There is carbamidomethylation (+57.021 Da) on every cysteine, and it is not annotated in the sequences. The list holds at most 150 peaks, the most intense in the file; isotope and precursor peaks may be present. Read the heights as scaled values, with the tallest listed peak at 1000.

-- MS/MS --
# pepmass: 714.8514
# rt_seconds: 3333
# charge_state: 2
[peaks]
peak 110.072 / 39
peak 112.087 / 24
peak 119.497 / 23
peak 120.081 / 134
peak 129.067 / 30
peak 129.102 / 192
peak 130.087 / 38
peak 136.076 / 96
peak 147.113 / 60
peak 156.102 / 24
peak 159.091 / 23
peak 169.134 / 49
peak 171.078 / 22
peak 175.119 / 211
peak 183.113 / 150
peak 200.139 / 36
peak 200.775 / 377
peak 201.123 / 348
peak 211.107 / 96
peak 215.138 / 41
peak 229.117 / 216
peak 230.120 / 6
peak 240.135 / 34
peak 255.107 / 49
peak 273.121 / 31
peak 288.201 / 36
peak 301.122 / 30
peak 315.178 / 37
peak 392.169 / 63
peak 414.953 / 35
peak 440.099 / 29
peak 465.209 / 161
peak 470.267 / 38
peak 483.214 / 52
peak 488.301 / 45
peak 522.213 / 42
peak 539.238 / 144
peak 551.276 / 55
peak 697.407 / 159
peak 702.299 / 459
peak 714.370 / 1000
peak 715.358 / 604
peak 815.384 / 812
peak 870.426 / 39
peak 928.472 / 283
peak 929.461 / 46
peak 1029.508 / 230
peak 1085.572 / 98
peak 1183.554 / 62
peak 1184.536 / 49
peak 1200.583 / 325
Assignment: EVGNTILYFGCR
How sure: 99%
Formula: C63H97N17O19S; Calculated monoisotopic mass: 1427.6867 Da; Error: +1.1 ppm; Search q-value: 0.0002; Protein: NADPH--cytochrome P450 reductase (LOC724870, A0A7M7H363); Precursor neutral mass: 1427.688 Da; Residues the ladder does not order: E1-V2, G3-N4, G10-C11
Labelled peaks:
mz,ion
815.384,y(6)
702.299,y(5)
201.123,a(2)
1200.583,y(10)
928.472,y(7)
1029.508,y(8)
229.117,b(2)
175.119,y(1)
539.238,y(4)
120.081,F immonium
211.107,b(2)-H2O
136.076,Y immonium
392.169,y(3)
1183.554,y(10)-NH3
483.214,b(5)-H2O
522.213,y(4)-NH3
215.138,int. TI
112.087,R-NH3 immonium
230.120,b(2) M+1

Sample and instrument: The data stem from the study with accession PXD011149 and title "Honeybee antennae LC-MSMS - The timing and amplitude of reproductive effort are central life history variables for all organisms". Material from Apis mellifera was analysed. The sample was digested using trypsin. Note that the instrument was Q Exactive.